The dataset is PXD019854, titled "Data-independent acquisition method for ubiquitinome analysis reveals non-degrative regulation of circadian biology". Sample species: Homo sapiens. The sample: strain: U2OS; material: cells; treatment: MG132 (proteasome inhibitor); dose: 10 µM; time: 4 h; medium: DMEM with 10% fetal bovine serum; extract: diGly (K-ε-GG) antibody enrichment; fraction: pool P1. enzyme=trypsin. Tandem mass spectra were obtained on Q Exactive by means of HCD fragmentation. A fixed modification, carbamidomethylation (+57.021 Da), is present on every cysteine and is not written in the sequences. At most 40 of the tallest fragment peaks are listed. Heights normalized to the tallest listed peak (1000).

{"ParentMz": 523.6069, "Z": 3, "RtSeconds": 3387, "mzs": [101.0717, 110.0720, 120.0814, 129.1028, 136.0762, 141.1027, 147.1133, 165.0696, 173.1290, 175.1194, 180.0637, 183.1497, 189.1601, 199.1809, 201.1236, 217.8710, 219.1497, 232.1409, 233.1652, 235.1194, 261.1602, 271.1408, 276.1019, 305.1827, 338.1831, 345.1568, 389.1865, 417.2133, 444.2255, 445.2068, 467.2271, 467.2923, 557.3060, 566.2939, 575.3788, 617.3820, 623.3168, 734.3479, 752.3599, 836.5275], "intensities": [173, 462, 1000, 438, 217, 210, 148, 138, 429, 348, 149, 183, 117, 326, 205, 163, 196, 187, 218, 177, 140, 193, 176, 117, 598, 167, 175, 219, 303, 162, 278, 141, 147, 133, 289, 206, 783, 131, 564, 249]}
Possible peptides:
- QSFVLK(+114.04)EGVEYR, 99%
Mass error: -0.4 ppm
Share of listed intensity explained: 47%
Backbone bonds with an ion: 6 of 11
Species: Homo sapiens
Neutral mass: 1567.799 Da
Peak identities: a1 101.0717 | immonium F 120.0814 | immonium Y 136.0762 | y1 175.1194 | y2 338.1831 | b3-H2O 345.1568 | b4-H2O 444.2255 | b4-NH3 445.2068 | y3 467.2271 | b5-H2O 557.3060 | y4 566.2939 | y5 623.3168 | y6-H2O 734.3479 | y6 752.3599